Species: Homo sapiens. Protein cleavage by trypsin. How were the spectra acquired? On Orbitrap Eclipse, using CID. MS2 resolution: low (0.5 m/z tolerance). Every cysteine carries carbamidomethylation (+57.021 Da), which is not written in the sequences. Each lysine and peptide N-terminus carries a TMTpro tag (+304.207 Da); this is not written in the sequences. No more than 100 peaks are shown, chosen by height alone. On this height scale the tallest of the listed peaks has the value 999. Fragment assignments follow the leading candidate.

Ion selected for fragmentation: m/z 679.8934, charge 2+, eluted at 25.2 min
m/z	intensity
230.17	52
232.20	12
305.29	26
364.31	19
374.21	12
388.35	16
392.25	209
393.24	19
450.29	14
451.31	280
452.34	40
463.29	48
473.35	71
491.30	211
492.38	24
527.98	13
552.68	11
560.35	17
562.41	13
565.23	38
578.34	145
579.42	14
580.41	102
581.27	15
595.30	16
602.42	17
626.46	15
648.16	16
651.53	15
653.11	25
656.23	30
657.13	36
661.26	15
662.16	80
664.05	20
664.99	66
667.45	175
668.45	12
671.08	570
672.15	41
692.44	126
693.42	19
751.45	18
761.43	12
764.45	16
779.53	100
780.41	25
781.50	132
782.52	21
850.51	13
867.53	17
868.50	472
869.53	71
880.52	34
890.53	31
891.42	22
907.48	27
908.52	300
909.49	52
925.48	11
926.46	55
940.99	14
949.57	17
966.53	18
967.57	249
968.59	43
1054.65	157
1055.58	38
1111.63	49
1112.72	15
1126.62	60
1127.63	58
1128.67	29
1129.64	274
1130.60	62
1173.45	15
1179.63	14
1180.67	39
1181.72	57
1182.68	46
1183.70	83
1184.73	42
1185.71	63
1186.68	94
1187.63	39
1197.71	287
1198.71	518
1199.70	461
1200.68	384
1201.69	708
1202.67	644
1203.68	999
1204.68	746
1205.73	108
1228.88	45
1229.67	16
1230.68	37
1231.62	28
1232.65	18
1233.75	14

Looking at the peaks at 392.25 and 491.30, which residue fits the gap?
The gap is 99.05, which matches valine (V), residue mass 99.07.

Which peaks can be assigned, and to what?
b1+	392.25
b1+ isotope	393.24
y1+	451.31
y1+ isotope	452.34
a2+	463.29
b2-H2O+	473.35
b2+	491.30
b2+ isotope	492.38
b3+	578.34
b3+ isotope	579.42
y3+	667.45
y3+ isotope	668.45
parent-H2O++	671.08
b4+	692.44
b4+ isotope	693.42
y4+	781.50
y4+ isotope	782.52
y5+	868.50
y5+ isotope	869.53
a6+	880.52
b6-H2O+	890.53
b6+	908.52
b6+ isotope	909.49
y6+	967.57
y6+ isotope	968.59

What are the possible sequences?
SVSNTDK (confidence 95%)

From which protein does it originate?
Putative PWWP domain-containing DNA repair factor 4 (PWWP4, A0A494C071), residues 1776 to 1782.

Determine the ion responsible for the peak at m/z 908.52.
The annotation at m/z 908.52 is b6+, which stands for the first 6 residues (SVSNTD), charge 1+.